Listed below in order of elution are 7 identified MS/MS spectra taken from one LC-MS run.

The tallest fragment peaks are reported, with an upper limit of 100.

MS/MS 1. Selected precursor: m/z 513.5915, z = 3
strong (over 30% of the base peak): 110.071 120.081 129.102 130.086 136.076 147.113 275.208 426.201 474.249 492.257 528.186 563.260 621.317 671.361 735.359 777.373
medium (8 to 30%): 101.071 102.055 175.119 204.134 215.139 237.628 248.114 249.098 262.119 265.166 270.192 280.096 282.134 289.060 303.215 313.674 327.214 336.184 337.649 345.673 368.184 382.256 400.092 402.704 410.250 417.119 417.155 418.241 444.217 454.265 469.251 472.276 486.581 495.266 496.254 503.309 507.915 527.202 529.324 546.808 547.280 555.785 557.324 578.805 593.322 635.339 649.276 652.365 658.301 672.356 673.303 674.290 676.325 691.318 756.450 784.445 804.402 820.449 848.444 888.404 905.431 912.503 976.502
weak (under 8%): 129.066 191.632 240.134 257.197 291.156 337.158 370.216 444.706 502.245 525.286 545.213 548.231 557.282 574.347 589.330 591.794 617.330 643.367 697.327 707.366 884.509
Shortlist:
* RLGM(+15.99)FNIQHC(+47.98)KK [high]
Interpreted peaks: [(147.113, "y1"), (129.102, "y1-H2O"), (474.249, "b4"), (130.086, "y1-NH3"), (120.081, "imm(F)"), (735.359, "b6"), (110.071, "imm(H)"), (671.361, "b6-CH4SO"), (563.260, "y4"), (426.201, "y3"), (275.208, "y2"), (492.257, "parent-CH4SO(3+)"), (621.317, "b5"), (327.214, "b3"), (674.290, "y5-NH3"), (976.502, "b8"), (912.503, "b8-CH4SO"), (417.155, "int. HC(+47.98)K"), (410.250, "b4-CH4SO"), (101.071, "imm(Q)"), (848.444, "b7"), (820.449, "a7"), (593.322, "a5"), (280.096, "int. C(+47.98)K"), (804.402, "y6"), (289.060, "int. HC(+47.98)"), (784.445, "b7-CH4SO"), (270.192, "b2"), (262.119, "int. FN"), (237.628, "b4(2+)"), (337.649, "y5-NH3(2+)"), (402.704, "y6(2+)"), (507.915, "parent-NH3(3+)"), (368.184, "b6(2+)"), (691.318, "y5"), (282.134, "y4(2+)"), (417.119, "int. QHC(+47.98)"), (707.366, "a6"), (557.282, "b9(2+)"), (257.197, "y2-H2O"), (545.213, "int. QHC(+47.98)K")]

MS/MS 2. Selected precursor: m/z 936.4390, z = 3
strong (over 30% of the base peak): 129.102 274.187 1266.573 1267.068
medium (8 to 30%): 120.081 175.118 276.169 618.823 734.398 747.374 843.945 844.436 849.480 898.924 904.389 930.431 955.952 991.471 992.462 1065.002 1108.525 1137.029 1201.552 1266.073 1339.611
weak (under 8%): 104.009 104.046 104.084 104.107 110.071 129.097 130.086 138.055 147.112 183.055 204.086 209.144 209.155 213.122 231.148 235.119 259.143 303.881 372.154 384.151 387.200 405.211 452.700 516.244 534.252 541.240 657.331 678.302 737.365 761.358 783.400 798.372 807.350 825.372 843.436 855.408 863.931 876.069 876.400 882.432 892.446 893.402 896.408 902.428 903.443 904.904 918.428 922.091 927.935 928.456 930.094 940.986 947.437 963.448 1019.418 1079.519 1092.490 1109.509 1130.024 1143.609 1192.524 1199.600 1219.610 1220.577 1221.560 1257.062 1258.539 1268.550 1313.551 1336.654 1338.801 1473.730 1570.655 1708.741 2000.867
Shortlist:
* KFEEGSFANSTDQEPTRPQPGGGDVR isolated at M+1 [very high]
Interpreted peaks: [(274.187, "y2"), (1267.068, "b24(2+)"), (1266.573, "y24(2+) 13C"), (1137.029, "y22(2+)"), (747.374, "y14(2+)"), (1339.611, "y25(2+)"), (1266.073, "y24(2+)"), (930.431, "parent-NH3(3+)"), (1201.552, "y23(2+)"), (991.471, "y19(2+)"), (1065.002, "y20(2+)"), (618.823, "y12(2+)"), (955.952, "y18(2+)"), (120.081, "imm(F)"), (1108.525, "y21(2+)"), (175.118, "y1"), (992.462, "b9-H2O"), (276.169, "b2"), (898.924, "y17(2+)"), (1313.551, "b12"), (882.432, "y9"), (1258.539, "b24-NH3(2+)"), (534.252, "b4"), (405.211, "b3"), (1257.062, "y24-H2O(2+)"), (1219.610, "y12-NH3"), (1570.655, "b14"), (896.408, "b8"), (825.372, "b7"), (855.408, "y16(2+)"), (387.200, "b3-H2O"), (1192.524, "y23-H2O(2+)"), (947.437, "y18-NH3(2+)"), (678.302, "b6"), (930.094, "parent-H2O(3+)"), (516.244, "b4-H2O"), (893.402, "y25(3+)"), (259.143, "b2-NH3"), (384.151, "int. PGGGD"), (657.331, "y7")]

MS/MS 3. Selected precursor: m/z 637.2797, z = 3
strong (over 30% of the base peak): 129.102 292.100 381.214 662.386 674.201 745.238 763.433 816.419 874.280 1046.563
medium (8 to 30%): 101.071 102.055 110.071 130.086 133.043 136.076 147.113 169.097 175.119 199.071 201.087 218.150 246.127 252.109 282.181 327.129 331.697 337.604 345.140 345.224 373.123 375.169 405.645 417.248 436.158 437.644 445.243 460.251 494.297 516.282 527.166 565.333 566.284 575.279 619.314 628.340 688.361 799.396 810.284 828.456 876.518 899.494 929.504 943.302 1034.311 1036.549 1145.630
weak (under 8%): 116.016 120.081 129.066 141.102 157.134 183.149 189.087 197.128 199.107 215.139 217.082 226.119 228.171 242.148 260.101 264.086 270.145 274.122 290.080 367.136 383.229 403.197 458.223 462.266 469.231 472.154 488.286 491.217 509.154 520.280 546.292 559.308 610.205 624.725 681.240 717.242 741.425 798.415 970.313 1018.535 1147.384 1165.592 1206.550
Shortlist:
* HNN(+0.98)C(+57.02)M(+15.99)AEC(+57.02)LTPAIYAK [high]
* HN(+0.98)NC(+57.02)M(+15.99)AEC(+57.02)LTPAIYAK [very low]
The doubt is over which residue is modified.
Interpreted peaks (first sequence): [(662.386, "y6"), (129.102, "y1-H2O"), (763.433, "y7"), (674.201, "b5"), (874.280, "b7"), (745.238, "b6"), (381.214, "y3"), (133.043, "imm(C(cam))"), (1036.549, "y9"), (1034.311, "b8"), (527.166, "b4"), (331.697, "y6(2+)"), (876.518, "y8"), (147.113, "y1"), (337.604, "b5(2+)"), (102.055, "imm(E)"), (110.071, "imm(H)"), (282.181, "int. PAI"), (169.097, "int. PA"), (136.076, "imm(Y)"), (494.297, "y4"), (565.333, "y5"), (218.150, "y2"), (437.644, "b7(2+)"), (810.284, "b7-CH4SO"), (252.109, "b2"), (373.123, "b6(2+)"), (375.169, "int. C(+57.02)LT"), (516.282, "int. PAIYA"), (445.243, "int. PAIY"), (130.086, "y1-NH3"), (201.087, "int. AE"), (246.127, "int. C(+57.02)L-CO"), (970.313, "b8-CH4SO"), (215.139, "int. LT"), (141.102, "int. PA-CO"), (383.229, "int. LTPA"), (367.136, "b3"), (717.242, "a6"), (270.145, "int. TPA"), (274.122, "int. C(+57.02)L"), (681.240, "b6-CH4SO"), (1165.592, "y10"), (624.725, "b10(2+)"), (1018.535, "y9-H2O"), (264.086, "b4(2+)"), (610.205, "b5-CH4SO"), (290.080, "int. EC(+57.02)"), (509.154, "b4-H2O"), (197.128, "int. LT-H2O"), (199.107, "int. TP")]

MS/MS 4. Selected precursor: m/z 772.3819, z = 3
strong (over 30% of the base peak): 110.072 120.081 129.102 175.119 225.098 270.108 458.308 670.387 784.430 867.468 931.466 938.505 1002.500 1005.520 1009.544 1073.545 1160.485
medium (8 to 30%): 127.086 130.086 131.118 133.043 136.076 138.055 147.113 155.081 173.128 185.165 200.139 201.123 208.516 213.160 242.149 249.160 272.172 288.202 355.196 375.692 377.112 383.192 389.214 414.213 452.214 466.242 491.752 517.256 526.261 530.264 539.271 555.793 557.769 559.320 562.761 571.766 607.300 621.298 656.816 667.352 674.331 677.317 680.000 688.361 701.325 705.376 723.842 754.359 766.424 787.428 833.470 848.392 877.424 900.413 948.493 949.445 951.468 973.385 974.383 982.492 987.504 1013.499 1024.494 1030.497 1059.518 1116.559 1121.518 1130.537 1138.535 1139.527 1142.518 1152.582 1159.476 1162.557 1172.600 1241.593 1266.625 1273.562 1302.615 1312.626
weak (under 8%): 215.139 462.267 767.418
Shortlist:
* SHSNKLVTDC(+57.02)VAAM(+15.99)NPDAVLR isolated at M+1 [very high]
Interpreted peaks: [(670.387, "y6"), (784.430, "y7"), (1002.500, "y9"), (1073.545, "y10"), (225.098, "b2"), (931.466, "y8"), (938.505, "y9-CH4SO"), (1009.544, "y10-CH4SO"), (867.468, "b8"), (110.072, "imm(H)"), (458.308, "y4"), (175.119, "y1"), (571.766, "b10(2+)"), (766.424, "b7"), (288.202, "y2"), (667.352, "b6"), (242.149, "int. VAA"), (621.298, "b11(2+)"), (982.492, "b9"), (383.192, "int. PDAV"), (1142.518, "b10"), (1241.593, "b11"), (656.816, "b12(2+)"), (133.043, "imm(C(cam))"), (1312.626, "b12"), (1172.600, "y11"), (562.761, "b10-H2O(2+)"), (491.752, "b9(2+)"), (377.112, "int. TDC(+57.02)"), (466.242, "y8(2+)")]

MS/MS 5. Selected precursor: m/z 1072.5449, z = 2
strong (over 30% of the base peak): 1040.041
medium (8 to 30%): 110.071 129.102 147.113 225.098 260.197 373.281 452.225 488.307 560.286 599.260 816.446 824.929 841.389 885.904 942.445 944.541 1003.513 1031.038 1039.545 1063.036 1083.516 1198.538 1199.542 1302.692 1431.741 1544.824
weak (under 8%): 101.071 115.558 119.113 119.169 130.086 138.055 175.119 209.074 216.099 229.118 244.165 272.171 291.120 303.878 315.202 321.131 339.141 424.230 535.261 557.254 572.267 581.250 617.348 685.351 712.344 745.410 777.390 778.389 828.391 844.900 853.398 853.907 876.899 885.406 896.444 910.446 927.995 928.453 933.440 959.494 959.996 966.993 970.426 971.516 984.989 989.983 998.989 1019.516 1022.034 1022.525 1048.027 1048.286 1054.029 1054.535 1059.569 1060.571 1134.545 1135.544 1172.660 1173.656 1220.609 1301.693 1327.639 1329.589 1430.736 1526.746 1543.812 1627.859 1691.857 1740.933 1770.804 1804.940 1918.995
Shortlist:
* HSNLM(+15.99)LEELDKAQEDILK isolated at M+2 [very high]
Interpreted peaks: [(1040.041, "parent-CH4SO(2+) 13C"), (1063.036, "parent-NH3(2+)"), (110.071, "imm(H)"), (885.904, "b15(2+) 13C"), (225.098, "b2"), (944.541, "y8"), (452.225, "b4"), (1199.542, "b10 13C"), (1431.741, "y12 13C"), (129.102, "y1-H2O"), (1544.824, "y13 13C"), (260.197, "y2"), (599.260, "b5"), (488.307, "y4"), (147.113, "y1"), (1302.692, "y11 13C"), (373.281, "y3"), (841.389, "b7"), (1083.516, "b9"), (1198.538, "b10"), (816.446, "y7"), (1039.545, "parent-CH4SO(2+)"), (1173.656, "y10 13C"), (1060.571, "y9 13C"), (339.141, "b3"), (617.348, "y5"), (959.996, "y16(2+) 13C"), (712.344, "b6"), (1019.516, "b9-CH4SO"), (1430.736, "y12"), (885.406, "b15(2+)"), (970.426, "b8"), (1135.544, "b10-CH4SO 13C"), (1059.569, "y9"), (1301.693, "y11"), (876.899, "b15-NH3(2+)"), (535.261, "b5-CH4SO"), (745.410, "y6"), (1543.812, "y13"), (1134.545, "b10-CH4SO"), (933.440, "b16-NH3(2+)"), (424.230, "a4"), (101.071, "imm(Q)"), (321.131, "b3-H2O"), (778.389, "b7-CH4SO 13C"), (959.494, "y16(2+)"), (1172.660, "y10"), (989.983, "b17-NH3(2+)"), (777.390, "b7-CH4SO"), (581.250, "b5-H2O"), (130.086, "y1-NH3")]

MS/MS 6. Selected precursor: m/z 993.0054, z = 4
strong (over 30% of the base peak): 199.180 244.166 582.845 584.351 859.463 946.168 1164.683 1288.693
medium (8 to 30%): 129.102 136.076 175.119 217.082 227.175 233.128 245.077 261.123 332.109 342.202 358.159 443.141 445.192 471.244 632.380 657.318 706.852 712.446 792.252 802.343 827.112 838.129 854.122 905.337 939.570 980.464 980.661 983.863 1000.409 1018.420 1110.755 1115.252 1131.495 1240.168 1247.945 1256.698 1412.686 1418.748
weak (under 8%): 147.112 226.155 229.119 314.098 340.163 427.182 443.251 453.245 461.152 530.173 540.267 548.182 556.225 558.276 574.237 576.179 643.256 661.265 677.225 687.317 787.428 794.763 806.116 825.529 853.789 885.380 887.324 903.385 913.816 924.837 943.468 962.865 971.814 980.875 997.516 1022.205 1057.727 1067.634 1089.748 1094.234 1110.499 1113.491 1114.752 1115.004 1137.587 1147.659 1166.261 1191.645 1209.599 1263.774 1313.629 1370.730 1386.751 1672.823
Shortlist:
* ILDESEDTDLPYPPPQREANIYM(+15.99)VPQNIKPALQR isolated at M+2 [very high]
Interpreted peaks: [(859.463, "y22(3+)"), (1164.683, "y10"), (582.845, "y10(2+)"), (946.168, "y24(3+)"), (584.351, "y5"), (199.180, "a2"), (1288.693, "y22(2+)"), (1018.420, "b9"), (136.076, "imm(Y)"), (1418.748, "y24(2+)"), (227.175, "b2"), (712.446, "y6"), (342.202, "b3"), (332.109, "int. DES"), (233.128, "int. PY-CO"), (261.123, "int. PY"), (245.077, "int. DE"), (1240.168, "y21(2+)"), (827.112, "y21(3+)"), (1000.409, "b9-H2O"), (1256.698, "y22-CH4SO(2+)"), (983.863, "y25(3+)"), (939.570, "y8"), (1131.495, "b10"), (175.119, "y1"), (802.343, "b7"), (632.380, "y11(2+)"), (217.082, "int. ES"), (445.192, "int. LDES"), (358.159, "int. LDE"), (471.244, "b4"), (229.119, "int. LD"), (453.245, "int. PQNI"), (314.098, "int. DES-H2O"), (1022.205, "y26(3+)"), (687.317, "b6"), (1386.751, "y24-CH4SO(2+)"), (825.529, "y7"), (461.152, "int. DESE"), (558.276, "b5"), (1067.634, "y9"), (1191.645, "y20(2+)"), (1147.659, "y10-NH3"), (1113.491, "b10-H2O"), (340.163, "int. PQN"), (226.155, "int. KP"), (1166.261, "y30(3+)"), (1094.234, "y28(3+)"), (443.251, "a4"), (540.267, "b5-H2O"), (787.428, "y13(2+)"), (903.385, "b8"), (913.816, "y23(3+)"), (885.380, "b8-H2O"), (794.763, "y20(3+)")]

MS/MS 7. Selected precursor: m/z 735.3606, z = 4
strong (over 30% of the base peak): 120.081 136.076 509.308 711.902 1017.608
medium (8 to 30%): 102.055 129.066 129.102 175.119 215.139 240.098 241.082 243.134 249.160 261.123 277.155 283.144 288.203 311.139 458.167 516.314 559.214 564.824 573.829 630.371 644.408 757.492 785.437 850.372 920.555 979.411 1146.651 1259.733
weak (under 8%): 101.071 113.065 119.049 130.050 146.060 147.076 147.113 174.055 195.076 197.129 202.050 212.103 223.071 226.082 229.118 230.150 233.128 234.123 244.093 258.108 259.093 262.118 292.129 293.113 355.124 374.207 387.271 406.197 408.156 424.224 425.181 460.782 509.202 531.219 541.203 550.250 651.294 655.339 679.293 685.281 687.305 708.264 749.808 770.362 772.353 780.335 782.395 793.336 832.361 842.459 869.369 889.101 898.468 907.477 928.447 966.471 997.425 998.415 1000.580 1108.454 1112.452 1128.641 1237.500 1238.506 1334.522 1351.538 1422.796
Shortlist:
* EQW(+31.99)TKYEEENFYLEPYLKEVIR [high]
Interpreted peaks: [(1017.608, "y8"), (509.308, "y8(2+)"), (136.076, "imm(Y)"), (120.081, "imm(F)"), (711.902, "y11(2+)"), (564.824, "y9-H2O(2+)"), (102.055, "a1"), (1146.651, "y9"), (630.371, "y10(2+)"), (757.492, "y6"), (644.408, "y5"), (240.098, "b2-H2O"), (516.314, "y4"), (1259.733, "y10"), (249.160, "int. YL-CO"), (920.555, "y7"), (277.155, "int. YL"), (175.119, "y1"), (559.214, "b4-H2O"), (215.139, "int. LE-CO"), (785.437, "y12(2+)"), (311.139, "int. FY"), (850.372, "b6-H2O"), (243.134, "int. LE"), (288.203, "y2"), (241.082, "b2-NH3"), (283.144, "int. FY-CO"), (261.123, "int. PY"), (573.829, "y9(2+)"), (458.167, "b3-H2O"), (979.411, "b7-H2O"), (1108.454, "b8-H2O"), (233.128, "int. PY-CO"), (234.123, "int. NF-CO"), (842.459, "y13(2+)"), (259.093, "int. EE"), (387.271, "y3"), (425.181, "int. NFY"), (244.093, "int. EN"), (258.108, "b2"), (1422.796, "y11"), (1351.538, "b10-H2O"), (262.118, "int. NF"), (406.197, "int. YLE"), (293.113, "int. YE"), (749.808, "b11-H2O(2+)"), (374.207, "int. PYL"), (424.224, "int. FYL"), (1128.641, "y9-H2O"), (226.082, "int. EN-H2O"), (550.250, "int. KYEE"), (1238.506, "b9-H2O 13C"), (230.150, "int. TK"), (898.468, "y14-NH3(2+)"), (460.782, "y7(2+)"), (1000.580, "y8-NH3"), (1237.500, "b9-H2O"), (997.425, "b7"), (685.281, "b10(2+)"), (229.118, "int. EV"), (687.305, "b5-H2O"), (101.071, "imm(Q)")]

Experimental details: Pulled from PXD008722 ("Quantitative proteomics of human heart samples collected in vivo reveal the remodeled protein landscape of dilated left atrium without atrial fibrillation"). Sampled organism(s): Homo sapiens. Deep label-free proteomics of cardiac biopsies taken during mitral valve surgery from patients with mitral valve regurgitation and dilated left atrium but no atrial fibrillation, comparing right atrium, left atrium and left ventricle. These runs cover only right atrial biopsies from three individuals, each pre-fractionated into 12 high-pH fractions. Sample conditions: material: right atrium biopsy; clinical group: mitral valve regurgitation; fraction: 10. The proteins had been digested by trypsin. MS instrument: Q Exactive | fragmentation: HCD.